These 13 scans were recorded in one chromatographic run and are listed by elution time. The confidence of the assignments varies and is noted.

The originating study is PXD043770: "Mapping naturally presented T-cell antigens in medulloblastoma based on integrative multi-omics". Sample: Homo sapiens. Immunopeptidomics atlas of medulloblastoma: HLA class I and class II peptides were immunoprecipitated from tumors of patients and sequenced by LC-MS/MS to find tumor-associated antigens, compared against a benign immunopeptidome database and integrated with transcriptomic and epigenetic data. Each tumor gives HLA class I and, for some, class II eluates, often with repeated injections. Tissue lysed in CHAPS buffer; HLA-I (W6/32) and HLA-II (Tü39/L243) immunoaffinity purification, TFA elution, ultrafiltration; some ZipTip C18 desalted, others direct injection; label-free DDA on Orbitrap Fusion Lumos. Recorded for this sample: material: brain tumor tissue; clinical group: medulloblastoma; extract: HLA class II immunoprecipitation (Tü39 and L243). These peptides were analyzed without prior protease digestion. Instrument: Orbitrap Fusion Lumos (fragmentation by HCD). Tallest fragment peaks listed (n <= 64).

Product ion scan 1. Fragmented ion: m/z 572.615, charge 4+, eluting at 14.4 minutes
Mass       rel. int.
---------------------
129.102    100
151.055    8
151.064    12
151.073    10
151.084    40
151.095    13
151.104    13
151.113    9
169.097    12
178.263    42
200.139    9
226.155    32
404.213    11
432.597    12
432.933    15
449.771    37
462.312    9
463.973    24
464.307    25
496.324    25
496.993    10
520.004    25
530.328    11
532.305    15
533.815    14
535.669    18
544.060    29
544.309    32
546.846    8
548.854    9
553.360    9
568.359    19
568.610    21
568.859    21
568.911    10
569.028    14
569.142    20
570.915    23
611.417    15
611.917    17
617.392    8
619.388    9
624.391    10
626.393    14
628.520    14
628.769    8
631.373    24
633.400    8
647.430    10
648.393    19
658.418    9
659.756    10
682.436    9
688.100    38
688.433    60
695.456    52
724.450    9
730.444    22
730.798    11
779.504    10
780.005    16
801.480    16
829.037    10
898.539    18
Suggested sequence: PKGKKAKGKKVAPAPAVVKKQE 0.99
Elemental formula: C104H187N31O26; Share of listed intensity explained: 50%; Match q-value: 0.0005; Protein match: Large ribosomal subunit protein eL8 (RPL7A, P62424); Order not fixed by the main ion series: G3-K4, K5-K9, K10-A12, P13-A14, K20-E22
Peak annotations: y20+++ M+1 = 688.433, b14++ = 695.456, y20+++ = 688.100, y8++ = 449.771, b2 = 226.155, b16+++ = 520.004, b15+++ = 496.324, b14+++ M+1 = 464.307, y5 = 631.373, b14+++ = 463.973, y6 = 730.444, p-NH3++++ M+1 = 568.610, p-NH3++++ M+2 = 568.859, p-NH3++++ = 568.359, y8 = 898.539, b12++ M+1 = 611.917, b16++ M+1 = 780.005, y7 = 801.480, b12++ = 611.417, y4 = 532.305, y18+++ = 626.393, y10++ = 533.815, y3 = 404.213, y21+++ = 730.798, b17++ = 829.037, b16++ = 779.504, b9++ = 462.312

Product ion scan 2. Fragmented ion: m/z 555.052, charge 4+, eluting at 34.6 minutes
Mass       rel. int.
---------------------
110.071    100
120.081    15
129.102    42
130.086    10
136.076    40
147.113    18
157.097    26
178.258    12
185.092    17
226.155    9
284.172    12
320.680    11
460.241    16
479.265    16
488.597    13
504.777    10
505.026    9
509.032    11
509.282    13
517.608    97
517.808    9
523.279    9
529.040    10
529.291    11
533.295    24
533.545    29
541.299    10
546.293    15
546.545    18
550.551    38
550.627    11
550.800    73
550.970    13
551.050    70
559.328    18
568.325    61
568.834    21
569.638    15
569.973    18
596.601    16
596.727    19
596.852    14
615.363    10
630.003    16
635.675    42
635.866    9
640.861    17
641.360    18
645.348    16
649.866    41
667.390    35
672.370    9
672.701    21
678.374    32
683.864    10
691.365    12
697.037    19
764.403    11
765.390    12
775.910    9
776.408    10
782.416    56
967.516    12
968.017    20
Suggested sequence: SPKGNRPAILTYHDVGLNHK 0.99
Elemental formula: C98H157N31O28; Share of listed intensity explained: 78%; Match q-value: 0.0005; Protein match: Protein NDRG4 (NDRG4, Q9ULP0); Order not fixed by the main ion series: G4-R6, P7-L10, T11-Y12, L17-N18
Peak annotations: Imm-H = 110.071, b14+++ = 517.608, p-NH3++++ = 550.800, p-NH3++++ M+1 = 551.050, y5 = 568.325, y7 = 782.416, y17+++ = 635.675, y1-H2O = 129.102, b12++ = 649.866, Imm-Y = 136.076, p-H2O++++ = 550.551, y6 = 667.390, y18+++ = 678.374, y19++++ M+1 = 533.545, b3++ = 157.097, y19++++ = 533.295, b18++ M+1 = 968.017, b11-H2O++ = 559.328, b12-H2O++ M+1 = 641.360, y1 = 147.113, b16+++ M+1 = 569.973, b2 = 185.092, b12-H2O++ = 640.861, b13+++ = 479.265, b18+++ = 645.348, y8++ = 460.241, b16+++ = 569.638, y18++++ M+1 = 509.282, y2 = 284.172, y7-NH3 = 765.390, b18++ = 967.516, b6++ = 320.680, y18++++ = 509.032, y7-H2O = 764.403, b15+++ = 550.627, b14++ M+1 = 776.408, y1-NH3 = 130.086, b10++ = 517.808, b14++ = 775.910, PK internal = 226.155

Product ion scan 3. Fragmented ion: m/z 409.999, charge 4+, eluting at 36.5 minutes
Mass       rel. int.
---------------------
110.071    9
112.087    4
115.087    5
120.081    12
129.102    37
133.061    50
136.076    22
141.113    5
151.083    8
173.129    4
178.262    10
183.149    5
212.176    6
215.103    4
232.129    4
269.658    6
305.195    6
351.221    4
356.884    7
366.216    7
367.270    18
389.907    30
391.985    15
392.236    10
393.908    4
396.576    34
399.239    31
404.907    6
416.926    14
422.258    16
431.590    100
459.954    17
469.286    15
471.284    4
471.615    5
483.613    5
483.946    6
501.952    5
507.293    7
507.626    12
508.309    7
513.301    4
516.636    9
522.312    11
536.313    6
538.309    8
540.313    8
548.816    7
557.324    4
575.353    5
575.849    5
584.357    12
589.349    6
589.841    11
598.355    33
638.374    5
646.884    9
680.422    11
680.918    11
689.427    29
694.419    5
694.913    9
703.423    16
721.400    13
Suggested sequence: SIVRRADRAAVPIVN 0.90
Elemental formula: C70H125N25O20; Share of listed intensity explained: 41%; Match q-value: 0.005; Protein match: Collagen alpha-1(XVIII) chain (COL18A1, P39060); Order not fixed by the main ion series: S1-A9
Peak annotations: b12+++ = 431.590, y1 = 133.061, b11++ = 598.355, b11+++ = 399.239, b13++ = 703.423, b13+++ = 469.286, b11-NH3++ = 589.841, b13-NH3++ = 694.913, b12++ = 646.884, b10-NH3++ = 540.313, b10++ = 548.816, b10+++ = 366.216, b11-H2O++ = 589.349, b12-NH3++ = 638.374, b13-H2O++ = 694.419, y2-NH3 = 215.103, b9++ = 513.301, Imm-R-NH3 = 112.087, a2 = 173.129, y2 = 232.129

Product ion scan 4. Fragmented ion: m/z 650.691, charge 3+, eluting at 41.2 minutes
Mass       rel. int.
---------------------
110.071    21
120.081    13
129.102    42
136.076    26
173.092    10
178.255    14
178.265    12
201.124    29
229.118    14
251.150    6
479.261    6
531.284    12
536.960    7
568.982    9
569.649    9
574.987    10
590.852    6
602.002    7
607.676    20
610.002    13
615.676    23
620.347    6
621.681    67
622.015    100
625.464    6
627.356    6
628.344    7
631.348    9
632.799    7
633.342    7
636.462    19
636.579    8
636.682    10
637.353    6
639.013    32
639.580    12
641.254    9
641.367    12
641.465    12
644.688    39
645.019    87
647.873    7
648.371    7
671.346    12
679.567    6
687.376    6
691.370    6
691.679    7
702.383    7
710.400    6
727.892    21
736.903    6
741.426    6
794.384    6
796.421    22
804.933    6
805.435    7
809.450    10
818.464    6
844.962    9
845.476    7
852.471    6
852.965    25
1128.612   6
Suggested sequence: EVLHLLRYRNWHARS 0.98
Elemental formula: C88H136N30O21; Share of listed intensity explained: 40%; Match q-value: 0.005; Protein match: Calsyntenin-1 (CLSTN1, O94985); Order not fixed by the main ion series: L5-R9, W11-H12, R14-S15
Peak annotations: p-NH3+++ = 645.019, p-H2O+++ = 644.688, a2 = 201.124, Imm-Y = 136.076, y13-NH3++ = 852.965, y12-NH3++ = 796.421, Imm-H = 110.071, y11-NH3++ = 727.892, y14+++ = 607.676, b2 = 229.118, y10-NH3++ = 671.346, b12++ = 809.450, b13++ = 844.962, y12++ M+1 = 805.435, y12+++ = 536.960, b10++ M+1 = 648.371, b10++ = 647.873, b9++ = 590.852, y12++ = 804.933, b4 = 479.261, y13-H2O++ = 852.471

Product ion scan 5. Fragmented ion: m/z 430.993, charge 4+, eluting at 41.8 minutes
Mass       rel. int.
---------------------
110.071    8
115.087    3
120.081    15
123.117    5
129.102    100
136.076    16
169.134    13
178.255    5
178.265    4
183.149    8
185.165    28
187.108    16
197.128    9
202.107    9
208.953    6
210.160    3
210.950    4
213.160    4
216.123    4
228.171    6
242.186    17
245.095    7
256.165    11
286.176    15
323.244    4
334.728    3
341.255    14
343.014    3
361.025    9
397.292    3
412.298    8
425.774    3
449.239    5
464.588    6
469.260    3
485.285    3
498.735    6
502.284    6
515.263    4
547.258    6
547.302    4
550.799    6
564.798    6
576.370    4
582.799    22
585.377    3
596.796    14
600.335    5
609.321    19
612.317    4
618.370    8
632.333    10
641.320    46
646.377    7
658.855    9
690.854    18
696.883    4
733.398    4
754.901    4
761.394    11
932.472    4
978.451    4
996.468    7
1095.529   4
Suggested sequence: VIKVPMM(ox)NSKKYPVA 0.45; else VIKVPM(ox)MNSKKYPVA 0.40
The fragments leave the site open.
Protein match: Plasma protease C1 inhibitor (SERPING1, P05155)
Peak annotations (top candidate): y11++ = 641.320, a2 = 185.165, y11-CH4SO++ = 609.321, y12++ = 690.854, Imm-Y = 136.076, y3 = 286.176, b3 = 341.255, y12-CH4SO++ = 658.855, y4 = 449.239, b2 = 213.160, y13++ = 754.901, b3-H2O = 323.244

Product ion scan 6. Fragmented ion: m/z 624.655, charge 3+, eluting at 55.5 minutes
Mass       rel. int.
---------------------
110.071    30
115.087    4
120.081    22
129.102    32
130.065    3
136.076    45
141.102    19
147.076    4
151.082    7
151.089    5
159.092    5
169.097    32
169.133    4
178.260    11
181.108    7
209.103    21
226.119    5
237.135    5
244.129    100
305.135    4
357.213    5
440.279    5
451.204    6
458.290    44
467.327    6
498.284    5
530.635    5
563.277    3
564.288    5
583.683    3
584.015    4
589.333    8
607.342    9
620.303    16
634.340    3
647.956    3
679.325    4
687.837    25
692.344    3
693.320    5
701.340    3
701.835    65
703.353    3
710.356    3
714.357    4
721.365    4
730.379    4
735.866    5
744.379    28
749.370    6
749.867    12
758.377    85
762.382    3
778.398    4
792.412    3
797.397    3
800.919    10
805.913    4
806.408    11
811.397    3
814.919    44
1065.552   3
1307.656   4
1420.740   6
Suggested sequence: HANQLQNYRNYLLPAG 0.99
Elemental formula: C83H126N26O24; Share of listed intensity explained: 63%; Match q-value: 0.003; Protein match: TP53-binding protein 1 (TP53BP1, Q12888); Order not fixed by the main ion series: H1-A2, N3-Q4, N7-R9, A15-G16
Peak annotations: y3 = 244.129, b12++ = 758.377, b11++ = 701.835, Imm-Y = 136.076, b13++ = 814.919, PA internal = 169.097, Imm-H = 110.071, b2 = 209.103, PA-CO internal = 141.102, b10++ = 620.303, b12-NH3++ = 749.867, b13-NH3++ = 806.408, a2 = 181.108, b12-H2O++ = 749.370, b4 = 451.204, b11-NH3++ = 693.320, b5 = 564.288, y3-H2O = 226.119, y4 = 357.213, b13-H2O++ = 805.913, b3-H2O = 305.135, y2 = 147.076, y7-NH3 = 730.379, b6 = 692.344, b9++ = 563.277

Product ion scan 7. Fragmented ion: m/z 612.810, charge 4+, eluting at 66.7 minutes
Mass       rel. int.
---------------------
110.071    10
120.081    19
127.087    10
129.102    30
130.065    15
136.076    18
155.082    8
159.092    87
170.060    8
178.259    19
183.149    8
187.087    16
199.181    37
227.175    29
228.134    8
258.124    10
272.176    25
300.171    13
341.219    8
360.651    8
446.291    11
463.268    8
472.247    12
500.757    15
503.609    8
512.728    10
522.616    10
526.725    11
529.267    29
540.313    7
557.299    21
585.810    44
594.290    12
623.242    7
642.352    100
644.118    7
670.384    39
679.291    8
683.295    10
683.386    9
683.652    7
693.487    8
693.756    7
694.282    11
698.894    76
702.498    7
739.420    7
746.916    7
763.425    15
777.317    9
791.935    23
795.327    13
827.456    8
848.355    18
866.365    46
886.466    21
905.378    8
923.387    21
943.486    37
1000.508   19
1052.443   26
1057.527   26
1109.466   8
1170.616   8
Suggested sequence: GPSDHEATAWILINPLRKEDEG 0.90
Elemental formula: C107H166N30O36; Share of listed intensity explained: 62%; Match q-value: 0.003; Protein match: Insulin-like growth factor-binding protein-like 1 (IGFBPL1, Q8WX77); Order not fixed by the main ion series: G1-P2, S3-E6, P15-G22
Peak annotations: y11++ = 642.352, Imm-W = 159.092, y12++ = 698.894, b9 = 866.365, y10++ = 585.810, IL-CO internal = 199.181, y8 = 943.486, y9++ = 529.267, IL internal = 227.175, b10 = 1052.443, y9 = 1057.527, WI-CO internal = 272.176, y13++ = 791.935, b9-H2O = 848.355, WI internal = 300.171, b8 = 795.327, y8++ = 472.247, b10++ = 526.725, b7 = 694.282, a2 = 127.087, Imm-H = 110.071, AW internal = 258.124, b8-H2O = 777.317, y10 = 1170.616, IN internal = 228.134, LIN internal = 341.219, y14++ = 827.456, b2 = 155.082, b6 = 623.242

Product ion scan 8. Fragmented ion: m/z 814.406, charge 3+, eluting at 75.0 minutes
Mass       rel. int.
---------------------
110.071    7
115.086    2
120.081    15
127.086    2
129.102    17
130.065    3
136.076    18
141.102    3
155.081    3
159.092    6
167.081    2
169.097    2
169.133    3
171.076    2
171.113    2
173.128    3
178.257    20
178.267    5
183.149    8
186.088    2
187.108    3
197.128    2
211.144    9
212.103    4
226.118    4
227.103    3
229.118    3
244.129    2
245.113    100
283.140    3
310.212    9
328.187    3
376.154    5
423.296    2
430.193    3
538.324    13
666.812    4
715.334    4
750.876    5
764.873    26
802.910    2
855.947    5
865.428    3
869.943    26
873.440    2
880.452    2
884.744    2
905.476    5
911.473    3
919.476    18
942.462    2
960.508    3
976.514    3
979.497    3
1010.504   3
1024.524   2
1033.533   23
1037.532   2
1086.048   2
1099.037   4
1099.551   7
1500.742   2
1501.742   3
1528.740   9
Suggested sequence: KDADSTEFRPNAPVPLVIDMPE 0.90
Elemental formula: C107H169N27O36S; Share of listed intensity explained: 68%; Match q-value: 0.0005; Protein match: CTP synthase 2 (CTPS2, Q9NRF8); Order not fixed by the main ion series: K1-D2, A3-D4, S5-A12, P15-L16, I18-D19, P21-E22
Peak annotations: y2 = 245.113, b14++ = 764.873, b16++ = 869.943, b19++ = 1033.533, b17++ = 919.476, Imm-F = 120.081, PLVID internal = 538.324, PL internal = 211.144, b14 = 1528.740, VPL internal = 310.212, PL-CO internal = 183.149, y20++ = 1099.551, y3 = 376.154, b12++ = 666.812, b13++ = 715.334, PN internal = 212.103, b2-H2O = 226.118, VID internal = 328.187, AP-CO internal = 141.102, PV-CO internal = 169.133, PNA internal = 283.140, b2-NH3 = 227.103, b4 = 430.193, a14 M+1 = 1501.742, ID internal = 229.118, NA internal = 186.088, AP internal = 169.097, b2 = 244.129, PLVI internal = 423.296, b19-H2O++ = 1024.524, a14 = 1500.742, PV internal = 197.128

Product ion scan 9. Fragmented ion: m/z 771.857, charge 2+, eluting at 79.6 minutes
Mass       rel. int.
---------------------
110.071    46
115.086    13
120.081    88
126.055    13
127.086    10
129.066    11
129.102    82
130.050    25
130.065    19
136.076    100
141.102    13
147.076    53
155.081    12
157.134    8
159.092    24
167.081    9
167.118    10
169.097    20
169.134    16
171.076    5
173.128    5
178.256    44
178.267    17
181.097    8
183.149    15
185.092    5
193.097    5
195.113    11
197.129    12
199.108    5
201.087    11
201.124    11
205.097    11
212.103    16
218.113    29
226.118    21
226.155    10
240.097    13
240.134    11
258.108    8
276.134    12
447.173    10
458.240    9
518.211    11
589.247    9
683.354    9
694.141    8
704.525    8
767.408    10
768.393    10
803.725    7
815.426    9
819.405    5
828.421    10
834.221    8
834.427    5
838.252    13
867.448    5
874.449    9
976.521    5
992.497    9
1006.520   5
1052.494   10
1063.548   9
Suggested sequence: FGAFSINPAM(ox)MAAAQ 0.75; else FGAFSINPAMM(ox)AAAQ 0.10
The fragments leave the site open.
Protein match: TAR DNA-binding protein 43 (TARDBP, Q13148)
Peak annotations (top candidate): Imm-F = 120.081, y1 = 147.076, y2 = 218.113, y1-NH3 = 130.050, b3 = 276.134, b2 = 205.097, PAM(ox)MA internal = 518.211, y2-NH3 = 201.087, y1-H2O = 129.066, PAM(ox)M internal = 447.173, b10 = 1052.494, PAM(ox)MAA internal = 589.247

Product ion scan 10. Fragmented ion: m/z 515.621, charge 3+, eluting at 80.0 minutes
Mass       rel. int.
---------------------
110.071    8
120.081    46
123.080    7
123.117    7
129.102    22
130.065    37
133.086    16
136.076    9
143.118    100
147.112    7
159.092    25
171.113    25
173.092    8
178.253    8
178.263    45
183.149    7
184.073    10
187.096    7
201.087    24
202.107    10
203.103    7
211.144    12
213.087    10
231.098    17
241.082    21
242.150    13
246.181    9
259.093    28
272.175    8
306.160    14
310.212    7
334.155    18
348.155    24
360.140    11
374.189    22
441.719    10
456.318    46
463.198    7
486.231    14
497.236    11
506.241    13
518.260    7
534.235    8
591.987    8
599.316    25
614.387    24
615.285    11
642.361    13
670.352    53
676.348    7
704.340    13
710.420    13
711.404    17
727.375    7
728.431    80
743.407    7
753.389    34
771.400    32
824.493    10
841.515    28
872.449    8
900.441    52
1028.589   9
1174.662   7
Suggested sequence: GIAEFWINGTPLVK 0.99
Elemental formula: C74H113N17O19; Share of listed intensity explained: 44%; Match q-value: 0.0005; Protein match: Serum amyloid P-component (APCS, P02743); Order not fixed by the main ion series: G1-I2, G9-T10, P11-L12
Peak annotations: a2 = 143.118, y7 = 728.431, y4 = 456.318, Imm-F = 120.081, y8 = 841.515, b2 = 171.113, Imm-W = 159.092, AEF internal = 348.155, y6 = 614.387, y1-H2O = 129.102, y7-NH3 = 711.404, b3 = 242.150, b6 = 704.340, y7-H2O = 710.420, y8-NH3 = 824.493, y2 = 246.181, AEFW internal = 534.235, PLV internal = 310.212, y10 = 1174.662, y1 = 147.112, EFW internal = 463.198, b5 = 518.260, a6 = 676.348

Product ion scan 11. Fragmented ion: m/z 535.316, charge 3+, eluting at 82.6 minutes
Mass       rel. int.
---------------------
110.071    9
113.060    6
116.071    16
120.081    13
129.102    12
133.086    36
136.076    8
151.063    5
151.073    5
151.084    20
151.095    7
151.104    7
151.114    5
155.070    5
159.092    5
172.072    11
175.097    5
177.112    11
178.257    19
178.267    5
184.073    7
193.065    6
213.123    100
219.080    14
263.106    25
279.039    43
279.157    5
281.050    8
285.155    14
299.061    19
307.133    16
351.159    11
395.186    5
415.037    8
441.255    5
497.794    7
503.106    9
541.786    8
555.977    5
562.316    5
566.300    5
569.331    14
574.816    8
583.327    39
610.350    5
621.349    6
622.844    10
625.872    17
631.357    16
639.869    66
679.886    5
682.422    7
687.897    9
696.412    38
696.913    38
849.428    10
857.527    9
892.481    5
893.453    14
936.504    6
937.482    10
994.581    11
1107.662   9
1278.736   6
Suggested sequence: NGILHFIDRVLLPP 0.90
Elemental formula: C76H122N20O18; Share of listed intensity explained: 45%; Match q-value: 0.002; Protein match: Stabilin-1 (STAB1, Q9NY15); Order not fixed by the main ion series: N1-G2, L4-V10
Peak annotations: y2 = 213.123, b11++ = 639.869, b10++ = 583.327, b12++ M+1 = 696.913, b12++ = 696.412, y1 = 116.071, b11-NH3++ = 631.357, b8-NH3 = 893.453, b3 = 285.155, Imm-F = 120.081, b2 = 172.072, b12-NH3++ = 687.897, Imm-H = 110.071, b10-NH3++ = 574.816, b11 = 1278.736

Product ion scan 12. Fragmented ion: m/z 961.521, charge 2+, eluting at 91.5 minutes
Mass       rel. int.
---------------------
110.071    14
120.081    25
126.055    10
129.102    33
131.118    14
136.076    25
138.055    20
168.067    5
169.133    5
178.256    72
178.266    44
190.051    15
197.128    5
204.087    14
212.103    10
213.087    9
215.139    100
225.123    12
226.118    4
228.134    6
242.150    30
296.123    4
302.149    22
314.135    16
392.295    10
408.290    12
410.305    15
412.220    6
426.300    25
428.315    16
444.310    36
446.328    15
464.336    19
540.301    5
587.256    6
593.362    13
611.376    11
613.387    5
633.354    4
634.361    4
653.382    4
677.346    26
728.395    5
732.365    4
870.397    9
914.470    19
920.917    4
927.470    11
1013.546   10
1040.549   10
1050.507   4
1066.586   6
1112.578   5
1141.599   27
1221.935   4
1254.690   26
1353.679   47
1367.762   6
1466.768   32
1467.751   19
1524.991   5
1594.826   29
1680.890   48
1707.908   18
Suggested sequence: IQPDTIIQVWREDIPV 0.99
Elemental formula: C88H140N22O26; Share of listed intensity explained: 33%; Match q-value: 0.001; Protein match: Beta-hexosaminidase subunit alpha (HEXA, P06865); Order not fixed by the main ion series: I1-Q2, P3-T5, R11-D13, P15-V16
Peak annotations: y2 = 215.139, y14 = 1680.890, b2 = 242.150, b13 = 1594.826, y9 = 1141.599, y10 = 1254.690, y7 = 914.470, b14 = 1707.908, PDT internal = 314.135, b2-NH3 = 225.123, y8 = 1013.546, WRED internal = 587.256, y11 = 1367.762, y6 = 728.395, y2-H2O = 197.128, PDTII internal = 540.301, PDT-H2O internal = 296.123

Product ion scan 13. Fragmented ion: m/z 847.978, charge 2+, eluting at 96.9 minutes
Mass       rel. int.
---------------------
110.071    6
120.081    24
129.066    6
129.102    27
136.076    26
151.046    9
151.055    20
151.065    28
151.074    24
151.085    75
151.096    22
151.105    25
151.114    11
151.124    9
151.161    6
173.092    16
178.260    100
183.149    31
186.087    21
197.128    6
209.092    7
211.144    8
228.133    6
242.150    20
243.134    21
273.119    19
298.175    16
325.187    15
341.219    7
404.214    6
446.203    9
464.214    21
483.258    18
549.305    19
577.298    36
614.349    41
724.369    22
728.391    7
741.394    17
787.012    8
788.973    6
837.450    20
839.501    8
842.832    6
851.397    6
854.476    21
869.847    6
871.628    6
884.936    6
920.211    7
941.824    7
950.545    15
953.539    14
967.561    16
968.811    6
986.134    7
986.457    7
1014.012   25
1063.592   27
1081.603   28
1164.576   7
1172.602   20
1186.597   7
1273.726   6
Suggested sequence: QPPTGIFIINPISGQL 0.90
Elemental formula: C79H127N19O22; Share of listed intensity explained: 38%; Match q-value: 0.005; Protein match: Cadherin-2 (CDH2, P19022); Order not fixed by the main ion series: Q1-F7, P11-I12, S13-L16
Peak annotations: y6 = 614.349, b6-NH3 = 577.298, b10 = 1081.603, b10-H2O = 1063.592, Imm-F = 120.081, b7-NH3 = 724.369, y2-NH3 = 243.134, b5-NH3 = 464.214, b8 = 854.476, y2-H2O = 242.150, b8-NH3 = 837.450, SGQ internal = 273.119, PISGQ internal = 483.258, b7 = 741.394, PIS internal = 298.175, b9 = 967.561, INP internal = 325.187, IIN internal = 341.219, y7 = 728.391, b2-NH3 = 209.092, y4 = 404.214, b12-H2O = 1273.726